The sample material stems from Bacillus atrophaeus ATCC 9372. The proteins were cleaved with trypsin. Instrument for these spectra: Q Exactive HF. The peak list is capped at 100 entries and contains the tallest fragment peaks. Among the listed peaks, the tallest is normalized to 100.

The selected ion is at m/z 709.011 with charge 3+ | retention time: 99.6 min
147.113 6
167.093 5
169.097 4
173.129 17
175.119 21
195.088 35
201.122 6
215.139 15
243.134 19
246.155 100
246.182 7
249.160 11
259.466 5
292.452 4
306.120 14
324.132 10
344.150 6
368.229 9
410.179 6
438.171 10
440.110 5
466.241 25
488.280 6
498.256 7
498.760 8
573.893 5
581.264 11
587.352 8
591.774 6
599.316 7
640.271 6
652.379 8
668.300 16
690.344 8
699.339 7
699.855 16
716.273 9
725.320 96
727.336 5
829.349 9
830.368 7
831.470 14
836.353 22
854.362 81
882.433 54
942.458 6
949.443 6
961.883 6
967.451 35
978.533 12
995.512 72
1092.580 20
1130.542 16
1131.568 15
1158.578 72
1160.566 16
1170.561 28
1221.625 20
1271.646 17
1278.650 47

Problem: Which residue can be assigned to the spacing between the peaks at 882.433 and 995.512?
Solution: The peaks are 113.079 apart, matching leucine or isoleucine (L/I) with residue mass 113.084.

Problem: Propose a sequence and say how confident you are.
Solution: DDLVRPADLYLEGSDQYR
Conf.: confident
Not ruled out: -

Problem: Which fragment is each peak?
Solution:
169.097  int(PA)
175.119  y1
215.139  int(LE-CO)
243.134  int(LE)
344.150  b3
466.241  y3
498.256  b9²⁺
498.760  b9²⁺ M+1
581.264  y4
599.316  b5
668.300  y5
725.320  y6
836.353  y7-H2O
854.362  y7
882.433  b8
949.443  y8-H2O
967.451  y8
995.512  b9
1158.578  b10
1271.646  b11
Further peaks fit a co-eluting peptide: HGENFMILLDAR, charge 2, m/z 708.36; its peaks: b2 195.088, y2 246.155, b3 324.132, b4 438.171, y5 587.352, y7 831.470, y9 1092.580, b10 1170.561, y10 1221.625, y11 1278.650